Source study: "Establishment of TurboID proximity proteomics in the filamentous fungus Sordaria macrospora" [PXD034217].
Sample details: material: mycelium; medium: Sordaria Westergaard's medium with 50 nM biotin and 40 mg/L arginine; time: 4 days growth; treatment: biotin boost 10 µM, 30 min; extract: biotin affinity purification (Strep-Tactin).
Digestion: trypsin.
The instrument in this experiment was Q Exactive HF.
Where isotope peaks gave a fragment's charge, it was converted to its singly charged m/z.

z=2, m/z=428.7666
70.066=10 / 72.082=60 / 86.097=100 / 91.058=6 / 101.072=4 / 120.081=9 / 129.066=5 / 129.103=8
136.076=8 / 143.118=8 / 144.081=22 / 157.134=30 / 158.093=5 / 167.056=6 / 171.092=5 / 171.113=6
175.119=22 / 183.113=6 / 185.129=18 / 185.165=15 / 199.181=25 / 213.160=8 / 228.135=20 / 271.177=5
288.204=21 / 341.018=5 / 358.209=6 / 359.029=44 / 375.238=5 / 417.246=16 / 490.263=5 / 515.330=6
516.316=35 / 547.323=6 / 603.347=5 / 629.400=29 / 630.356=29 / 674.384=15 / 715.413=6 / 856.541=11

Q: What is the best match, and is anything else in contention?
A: {"AGVLVELR": "confident"}

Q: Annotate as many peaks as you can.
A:
175.119  y1
288.204  y2
417.246  y3
516.316  y4
629.400  y5
129.066  b2
228.135  b3
158.093  y1-NH3
271.177  y2-NH3
101.072  a2
185.165  int. VL-CO
213.160  int. VL
72.082  Imm-V
86.097  Imm-L/I

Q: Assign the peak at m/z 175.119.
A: The peak at m/z 175.119 belongs to y1, i.e. the last residue (R), charge 1+.

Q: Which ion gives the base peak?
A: The peak at m/z 86.097 is the ion Imm-L/I, which here means the immonium ion of leucine or isoleucine.